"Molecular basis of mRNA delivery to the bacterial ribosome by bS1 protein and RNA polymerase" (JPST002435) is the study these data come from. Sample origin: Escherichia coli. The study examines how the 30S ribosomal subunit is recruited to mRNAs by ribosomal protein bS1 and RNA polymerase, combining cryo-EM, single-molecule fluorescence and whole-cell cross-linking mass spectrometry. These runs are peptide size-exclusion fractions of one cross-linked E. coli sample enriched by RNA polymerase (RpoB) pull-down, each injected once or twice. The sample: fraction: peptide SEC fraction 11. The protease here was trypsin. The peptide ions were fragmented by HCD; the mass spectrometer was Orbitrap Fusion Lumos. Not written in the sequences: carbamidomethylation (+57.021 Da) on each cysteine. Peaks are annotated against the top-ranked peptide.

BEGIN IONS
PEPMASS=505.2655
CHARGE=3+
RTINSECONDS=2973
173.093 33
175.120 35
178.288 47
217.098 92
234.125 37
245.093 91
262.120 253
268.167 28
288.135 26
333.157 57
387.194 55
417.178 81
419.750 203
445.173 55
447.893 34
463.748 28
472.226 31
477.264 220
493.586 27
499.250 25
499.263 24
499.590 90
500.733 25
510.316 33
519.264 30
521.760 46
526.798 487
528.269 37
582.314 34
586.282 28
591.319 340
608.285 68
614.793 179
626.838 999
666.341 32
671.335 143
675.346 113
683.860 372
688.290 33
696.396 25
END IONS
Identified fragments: y1 +R 175.120, y7^2 419.750, y8^2 +D 477.264, y9^2 +V 526.798, y10^2 +E 591.319, y11^2 +A 626.838, y12^2 +N 683.860, b2 +FN 262.120, b3 +A 333.157, y10-18^2 582.314, y12-17^2 675.346, b2-17 245.093, b4-17 445.173, a2 234.125, parent-18^3 499.263, parent-17^3 499.590, int(PGL) 268.167
Best match: FNAEVDE(me)PRPGLR
Estimated probability: 55%
Competing matches: FNAEVDEPR(me)PGLR, probability 30%
The peaks do not settle the modification site.
From protein: 3-mercaptopyruvate sulfurtransferase (sseA, P58388) | Position in protein: 180-192 | Taxon: Escherichia coli